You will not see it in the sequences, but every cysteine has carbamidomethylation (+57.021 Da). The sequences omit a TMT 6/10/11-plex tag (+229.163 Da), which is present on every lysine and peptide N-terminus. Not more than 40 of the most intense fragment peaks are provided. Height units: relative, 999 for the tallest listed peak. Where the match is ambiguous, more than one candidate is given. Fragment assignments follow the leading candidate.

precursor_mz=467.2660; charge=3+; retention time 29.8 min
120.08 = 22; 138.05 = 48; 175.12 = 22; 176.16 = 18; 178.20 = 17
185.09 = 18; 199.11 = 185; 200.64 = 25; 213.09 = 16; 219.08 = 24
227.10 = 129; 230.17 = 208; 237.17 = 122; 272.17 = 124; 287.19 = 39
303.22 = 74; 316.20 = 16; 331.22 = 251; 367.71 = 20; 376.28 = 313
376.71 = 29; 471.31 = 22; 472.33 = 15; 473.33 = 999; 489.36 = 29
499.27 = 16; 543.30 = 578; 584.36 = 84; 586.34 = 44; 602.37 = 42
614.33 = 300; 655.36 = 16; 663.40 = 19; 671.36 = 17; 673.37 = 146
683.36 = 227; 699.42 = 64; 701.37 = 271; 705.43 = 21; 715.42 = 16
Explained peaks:
* 185.09 = int SP
* 199.11 = int PE-CO
* 213.09 = int PD
* 227.10 = int PE
* 230.17 = intact tag
* 237.17 = y2(2+)
* 303.22 = a1
* 331.22 = b1
* 376.28 = y1
* 473.33 = y2
* 543.30 = b3
* 584.36 = y3-H2O
* 586.34 = a4
* 602.37 = y3
* 614.33 = b4
* 673.37 = a5
* 683.36 = b5-H2O
* 699.42 = y4
* 701.37 = b5
Proposed sequence: TPDASPEPK (very strong)
Chemical formula: C56[13C]8H104N12[15N]2O20; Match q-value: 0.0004; Neutral mass: 1398.776 Da; Order not fixed by the main ion series: P2-D3

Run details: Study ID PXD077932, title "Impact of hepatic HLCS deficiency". The sample is from Mus musculus. The sample: run type: fraction series; material: liver; genotype: Hlcs floxed; time: 24 h fasted; tmt mix: eGFP-injected control and iCre-injected Hlcs liver knockout; fraction: 19. The protease used was trypsin. The mass spectrometer used was Orbitrap Fusion Lumos, with HCD as the fragmentation method.